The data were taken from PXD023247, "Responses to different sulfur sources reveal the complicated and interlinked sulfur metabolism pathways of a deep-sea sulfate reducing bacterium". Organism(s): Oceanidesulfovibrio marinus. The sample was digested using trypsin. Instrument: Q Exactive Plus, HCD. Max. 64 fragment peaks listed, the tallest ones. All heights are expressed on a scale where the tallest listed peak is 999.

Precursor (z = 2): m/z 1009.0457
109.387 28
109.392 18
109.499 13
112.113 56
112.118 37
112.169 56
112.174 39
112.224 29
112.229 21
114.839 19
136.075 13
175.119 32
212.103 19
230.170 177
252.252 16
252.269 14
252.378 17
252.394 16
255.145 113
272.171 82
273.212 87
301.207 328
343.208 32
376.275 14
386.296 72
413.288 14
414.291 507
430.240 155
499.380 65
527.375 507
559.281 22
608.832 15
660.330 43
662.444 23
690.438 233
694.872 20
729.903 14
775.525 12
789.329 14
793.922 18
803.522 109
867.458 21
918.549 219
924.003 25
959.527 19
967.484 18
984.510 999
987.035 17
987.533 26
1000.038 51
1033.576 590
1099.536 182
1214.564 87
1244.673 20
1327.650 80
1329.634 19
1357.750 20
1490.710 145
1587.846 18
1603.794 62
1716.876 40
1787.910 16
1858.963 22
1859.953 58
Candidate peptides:
#1 (+229.16)-ALIYLDDPNITESAPR, secure
Calculated monoisotopic mass: 2016.0731 Da; Error: +1.9 ppm; Bond coverage: 14 of 15; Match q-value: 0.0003; Measured neutral mass: 2016.077 Da; Order taken from the database: P8-N9
Fragment ions:
136.075  imm. Y
175.119  y1+
212.103  PN internal
230.170  cleaved tag
255.145  y2-NH3+
272.171  y2+
273.212  a1+
301.207  b1+
343.208  y3+
386.296  a2+
414.291  b2+
430.240  y4+
499.380  a3+
527.375  b3+
559.281  y5+
660.330  y6+
662.444  a4+
690.438  b4+
775.525  a5+
803.522  b5+
918.549  b6+
967.484  y9-NH3+
984.510  y9+
1000.038  prec-H2O++
1033.576  b7+
1099.536  y10+
1214.564  y11+
1244.673  b9+
1327.650  y12+
1357.750  b10+
1490.710  y13+
1587.846  b12+
1603.794  y14+
1716.876  y15+